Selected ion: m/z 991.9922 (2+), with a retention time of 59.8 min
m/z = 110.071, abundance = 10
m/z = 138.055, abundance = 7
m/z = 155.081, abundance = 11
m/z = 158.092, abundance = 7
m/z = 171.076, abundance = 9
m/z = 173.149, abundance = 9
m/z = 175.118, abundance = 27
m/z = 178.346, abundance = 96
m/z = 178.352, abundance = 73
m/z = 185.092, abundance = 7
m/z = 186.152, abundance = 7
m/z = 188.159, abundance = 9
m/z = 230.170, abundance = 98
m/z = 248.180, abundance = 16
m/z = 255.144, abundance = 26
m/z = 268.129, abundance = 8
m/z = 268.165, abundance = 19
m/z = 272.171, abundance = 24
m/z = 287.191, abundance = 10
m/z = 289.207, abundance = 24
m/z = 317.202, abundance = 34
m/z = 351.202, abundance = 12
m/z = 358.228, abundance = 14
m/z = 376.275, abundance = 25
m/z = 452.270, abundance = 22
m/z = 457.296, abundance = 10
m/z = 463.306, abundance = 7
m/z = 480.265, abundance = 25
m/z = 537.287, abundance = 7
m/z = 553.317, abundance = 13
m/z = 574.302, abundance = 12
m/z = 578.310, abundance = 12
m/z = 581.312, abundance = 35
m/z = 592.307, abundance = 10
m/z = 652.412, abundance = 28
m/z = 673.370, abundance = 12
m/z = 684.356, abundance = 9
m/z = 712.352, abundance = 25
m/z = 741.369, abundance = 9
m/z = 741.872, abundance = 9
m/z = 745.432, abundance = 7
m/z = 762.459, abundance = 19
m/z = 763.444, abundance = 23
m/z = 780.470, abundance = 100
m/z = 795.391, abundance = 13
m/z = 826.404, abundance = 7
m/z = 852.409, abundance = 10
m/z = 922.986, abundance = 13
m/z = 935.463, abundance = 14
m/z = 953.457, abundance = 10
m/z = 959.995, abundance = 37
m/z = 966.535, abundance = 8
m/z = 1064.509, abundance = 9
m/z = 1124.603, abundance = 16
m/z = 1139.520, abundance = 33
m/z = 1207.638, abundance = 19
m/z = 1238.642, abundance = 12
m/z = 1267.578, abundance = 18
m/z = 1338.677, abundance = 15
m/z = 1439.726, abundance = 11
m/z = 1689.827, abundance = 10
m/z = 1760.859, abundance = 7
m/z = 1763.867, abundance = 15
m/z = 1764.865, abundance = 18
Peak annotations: y1-NH3 at 158.092, y1 at 175.118, tag ion at 230.170, y2-NH3 at 255.144, int PGL at 268.165, y2 at 272.171, a1 at 289.207, b1 at 317.202, a2 at 452.270, b2 at 480.265, a3 at 553.317, b3 at 581.312, y6 at 652.412, a4 at 684.356, b4 at 712.352, y7-NH3 at 763.444, y7 at 780.470, b5-CH4SO at 795.391, b6-CH4SO at 852.409, b7-CH4SO at 953.457, prec-CH4SO^2+ at 959.995, y9 at 966.535, y11 at 1124.603, b9-CH4SO at 1139.520, y12-CH4SO at 1207.638, b10-CH4SO at 1267.578, y13-CH4SO at 1338.677, y14-CH4SO at 1439.726
Suggested sequence: [+229.1629]-SYTMM[+15.9949]GTADQPGLIPR (confident)
Modified residues: a TMT 6/10/11-plex tag on the N-terminus and oxidation on M5
Intensity explained: 57%
Observed mass: 1981.970 Da
Residues whose order the peaks leave open: G6-T7, A8-D9, P11-I14

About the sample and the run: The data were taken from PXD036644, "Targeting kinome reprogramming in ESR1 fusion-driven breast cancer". The study covers Homo sapiens and Mus musculus. Conditions of this sample: material: patient-derived xenograft tumor; clinical group: ER-positive breast cancer; fraction: 04. Proteolytic enzyme: trypsin. Acquired on LTQ Orbitrap with HCD.